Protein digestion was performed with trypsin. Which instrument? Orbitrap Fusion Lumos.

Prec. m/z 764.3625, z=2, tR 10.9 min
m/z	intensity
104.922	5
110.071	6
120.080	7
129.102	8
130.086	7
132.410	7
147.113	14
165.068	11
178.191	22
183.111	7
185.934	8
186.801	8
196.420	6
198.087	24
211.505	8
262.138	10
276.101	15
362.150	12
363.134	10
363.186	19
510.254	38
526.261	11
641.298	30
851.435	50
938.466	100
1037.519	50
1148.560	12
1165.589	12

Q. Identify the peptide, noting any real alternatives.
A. GSAM[Oxidation]QVSPLMFTDK
How sure: very high
Alternatives: none

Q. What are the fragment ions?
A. 120.080 = immonium F; 129.102 = y1-H2O; 130.086 = y1-NH3; 147.113 = y1; 198.087 = b3-H2O; 262.138 = y2; 276.101 = internal M[Oxidation]Q; 363.134 = b4; 363.186 = y3; 510.254 = y4; 526.261 = b6-CH4SO; 641.298 = y5; 851.435 = y7; 938.466 = y8; 1037.519 = y9; 1148.560 = y10-NH3; 1165.589 = y10